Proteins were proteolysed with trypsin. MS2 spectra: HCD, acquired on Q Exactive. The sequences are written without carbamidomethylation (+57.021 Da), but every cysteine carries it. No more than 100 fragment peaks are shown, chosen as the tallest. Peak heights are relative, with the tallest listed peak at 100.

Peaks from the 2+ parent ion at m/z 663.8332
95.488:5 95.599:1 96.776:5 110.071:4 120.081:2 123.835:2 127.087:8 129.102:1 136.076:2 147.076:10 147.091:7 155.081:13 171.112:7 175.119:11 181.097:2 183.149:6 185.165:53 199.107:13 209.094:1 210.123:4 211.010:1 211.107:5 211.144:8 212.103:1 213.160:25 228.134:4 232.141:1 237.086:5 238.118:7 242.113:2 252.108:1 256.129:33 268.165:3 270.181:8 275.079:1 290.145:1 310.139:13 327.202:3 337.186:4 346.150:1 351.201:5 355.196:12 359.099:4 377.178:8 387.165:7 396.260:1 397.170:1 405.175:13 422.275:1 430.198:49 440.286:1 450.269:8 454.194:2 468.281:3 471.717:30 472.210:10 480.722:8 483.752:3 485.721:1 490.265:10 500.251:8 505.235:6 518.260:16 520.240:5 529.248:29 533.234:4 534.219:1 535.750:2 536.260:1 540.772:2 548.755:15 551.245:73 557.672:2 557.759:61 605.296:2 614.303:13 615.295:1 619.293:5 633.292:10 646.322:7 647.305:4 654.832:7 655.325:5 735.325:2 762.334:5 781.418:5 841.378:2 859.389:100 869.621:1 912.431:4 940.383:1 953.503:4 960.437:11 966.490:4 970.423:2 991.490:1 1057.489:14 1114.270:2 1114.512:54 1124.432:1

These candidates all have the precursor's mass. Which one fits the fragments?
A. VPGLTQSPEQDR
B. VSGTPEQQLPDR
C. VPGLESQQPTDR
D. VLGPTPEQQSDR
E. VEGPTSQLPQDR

Option D: VLGPTPEQQSDR.

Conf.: 99%
Fragment annotation: 127.087 internal-GP-CO, 155.081 internal-GP, 171.112 internal-LG, 175.119 y1, 181.097 internal-PT-H2O, 185.165 a2, 199.107 internal-PT, 213.160 b2, 238.118 internal-GPT-H2O, 256.129 internal-GPT, 268.165 internal-LGP, 270.181 b3, 290.145 y2, 377.178 y3, 430.198 y7^2, 440.286 a5, 450.269 b5-H2O, 468.281 b5, 471.717 y8-H2O^2, 472.210 y8-NH3^2, 480.722 y8^2, 505.235 y4, 520.240 y9-H2O^2, 529.248 y9^2, 548.755 y10-H2O^2, 557.759 y10^2, 605.296 y11-H2O^2, 614.303 y11^2, 633.292 y5, 654.832 precursor-H2O^2, 655.325 precursor-NH3^2, 762.334 y6, 841.378 y7-H2O, 859.389 y7, 960.437 y8, 1057.489 y9, 1114.512 y10